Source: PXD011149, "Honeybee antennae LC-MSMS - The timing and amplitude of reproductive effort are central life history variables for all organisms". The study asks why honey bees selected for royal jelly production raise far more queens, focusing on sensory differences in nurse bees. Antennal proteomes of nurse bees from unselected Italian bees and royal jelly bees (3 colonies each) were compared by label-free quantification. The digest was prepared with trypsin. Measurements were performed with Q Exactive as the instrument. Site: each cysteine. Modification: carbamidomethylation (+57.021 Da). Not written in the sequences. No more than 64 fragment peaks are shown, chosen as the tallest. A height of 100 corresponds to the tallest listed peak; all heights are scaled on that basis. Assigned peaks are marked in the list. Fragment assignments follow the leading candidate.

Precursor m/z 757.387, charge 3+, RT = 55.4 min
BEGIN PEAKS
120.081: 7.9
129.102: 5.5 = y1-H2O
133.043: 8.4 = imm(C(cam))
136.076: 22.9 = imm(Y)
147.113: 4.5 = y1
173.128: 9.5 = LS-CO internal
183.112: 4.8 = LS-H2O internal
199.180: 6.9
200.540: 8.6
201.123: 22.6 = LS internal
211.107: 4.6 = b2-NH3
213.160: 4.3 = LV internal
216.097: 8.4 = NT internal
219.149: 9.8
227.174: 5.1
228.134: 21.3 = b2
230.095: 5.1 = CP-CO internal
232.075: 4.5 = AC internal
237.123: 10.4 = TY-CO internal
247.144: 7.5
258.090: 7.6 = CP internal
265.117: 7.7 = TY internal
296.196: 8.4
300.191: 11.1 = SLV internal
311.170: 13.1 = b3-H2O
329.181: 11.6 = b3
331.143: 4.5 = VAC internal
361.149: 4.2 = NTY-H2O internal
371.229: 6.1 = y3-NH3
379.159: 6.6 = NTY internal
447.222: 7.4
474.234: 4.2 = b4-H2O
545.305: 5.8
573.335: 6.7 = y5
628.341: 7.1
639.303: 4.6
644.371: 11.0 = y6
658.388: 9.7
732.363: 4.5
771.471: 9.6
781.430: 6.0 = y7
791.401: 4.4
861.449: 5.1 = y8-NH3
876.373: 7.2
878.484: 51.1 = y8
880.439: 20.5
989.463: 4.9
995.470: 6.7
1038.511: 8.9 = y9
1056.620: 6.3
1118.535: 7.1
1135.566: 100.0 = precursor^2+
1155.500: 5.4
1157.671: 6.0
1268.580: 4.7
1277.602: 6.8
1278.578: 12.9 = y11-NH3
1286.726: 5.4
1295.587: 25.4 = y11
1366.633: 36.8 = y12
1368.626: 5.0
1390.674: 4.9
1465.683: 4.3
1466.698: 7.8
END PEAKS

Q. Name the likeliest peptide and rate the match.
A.
1) INTYLSLVACPCPHAANQLK | 99%

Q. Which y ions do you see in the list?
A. y1, y5, y6, y7, y8, y9, y11 and y12.